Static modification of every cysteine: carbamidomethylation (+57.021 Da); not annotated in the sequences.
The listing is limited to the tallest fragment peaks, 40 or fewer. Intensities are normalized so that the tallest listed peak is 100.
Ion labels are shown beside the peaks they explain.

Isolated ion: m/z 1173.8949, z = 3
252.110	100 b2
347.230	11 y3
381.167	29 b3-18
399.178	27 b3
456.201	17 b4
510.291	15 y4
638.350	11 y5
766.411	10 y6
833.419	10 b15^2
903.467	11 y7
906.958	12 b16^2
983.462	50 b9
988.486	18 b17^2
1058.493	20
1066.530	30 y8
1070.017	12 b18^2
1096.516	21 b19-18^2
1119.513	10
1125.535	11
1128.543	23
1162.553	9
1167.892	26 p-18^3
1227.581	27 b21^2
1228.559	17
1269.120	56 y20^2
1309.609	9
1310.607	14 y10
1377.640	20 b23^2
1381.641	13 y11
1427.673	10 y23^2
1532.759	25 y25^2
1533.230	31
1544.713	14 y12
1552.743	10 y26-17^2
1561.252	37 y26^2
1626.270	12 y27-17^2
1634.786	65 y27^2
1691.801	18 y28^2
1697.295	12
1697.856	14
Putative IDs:
* HNFGPITTDIREGQVFYYAEDYHQQYLSK (99%)
Modified residues: none | Elemental formula: C161H227N41O49 | Theoretical neutral mass: 3518.6531 Da | Cleavages seen: 17 of 28 | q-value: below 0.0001 | Taxon: Mus musculus | Residues whose order the peaks leave open: P5-I6, T7-D9, I10-V15, E20-D21, L27-K29

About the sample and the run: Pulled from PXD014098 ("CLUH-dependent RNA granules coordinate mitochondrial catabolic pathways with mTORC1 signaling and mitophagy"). Taxonomy: Mus musculus. Recorded for this sample: material: primary hepatocytes; genotype: liver-specific Cluh knockout. The proteins were cleaved with trypsin. Fragment spectra were generated by HCD and measured on Q Exactive.